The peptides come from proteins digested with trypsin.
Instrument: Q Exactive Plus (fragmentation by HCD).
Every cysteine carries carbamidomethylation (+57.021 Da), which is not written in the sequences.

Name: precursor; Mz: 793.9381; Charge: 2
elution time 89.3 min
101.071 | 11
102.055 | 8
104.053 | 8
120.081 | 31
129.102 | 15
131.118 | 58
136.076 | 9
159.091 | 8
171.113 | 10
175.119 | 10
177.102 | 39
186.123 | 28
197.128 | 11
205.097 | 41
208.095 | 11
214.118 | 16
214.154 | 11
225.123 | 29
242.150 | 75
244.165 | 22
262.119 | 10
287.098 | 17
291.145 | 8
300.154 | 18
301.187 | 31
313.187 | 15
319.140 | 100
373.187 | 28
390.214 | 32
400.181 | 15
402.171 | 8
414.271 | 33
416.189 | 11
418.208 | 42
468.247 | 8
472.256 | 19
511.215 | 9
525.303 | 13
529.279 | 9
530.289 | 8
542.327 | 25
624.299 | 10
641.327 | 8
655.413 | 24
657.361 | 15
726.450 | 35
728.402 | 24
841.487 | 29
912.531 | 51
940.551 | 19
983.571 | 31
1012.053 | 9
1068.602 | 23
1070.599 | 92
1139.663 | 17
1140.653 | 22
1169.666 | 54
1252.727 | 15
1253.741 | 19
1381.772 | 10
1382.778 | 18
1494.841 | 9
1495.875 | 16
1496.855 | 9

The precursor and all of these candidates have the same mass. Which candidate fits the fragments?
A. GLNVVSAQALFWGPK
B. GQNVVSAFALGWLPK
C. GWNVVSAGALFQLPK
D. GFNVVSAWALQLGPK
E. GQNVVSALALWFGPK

D, peptide GFNVVSAWALQLGPK. Totals of matched b and y ions: 3 for A, 1 for B, 1 for C, 14 for D and 2 for E.

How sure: 0.99
Peak assignments: 319.140 b3, 1070.599 y10, 242.150 internal LQ, 1169.666 y11, 912.531 y8, 418.208 b4, 205.097 b2, 177.102 a2, 726.450 y7, 414.271 y4, 390.214 a4, 301.187 y3, 983.571 y9, 120.081 imm F, 186.123 internal NV-CO, 542.327 y5, 655.413 y6, 244.165 y2, 1382.778 y13, 214.118 internal NV, 313.187 internal NVV, 129.102 y1-H2O, 525.303 y5-NH3, 416.189 internal SAWA, 214.154 internal LQ-CO, 101.071 imm Q, 262.119 internal FN, 171.113 internal LG, 291.145 a3, 159.091 imm W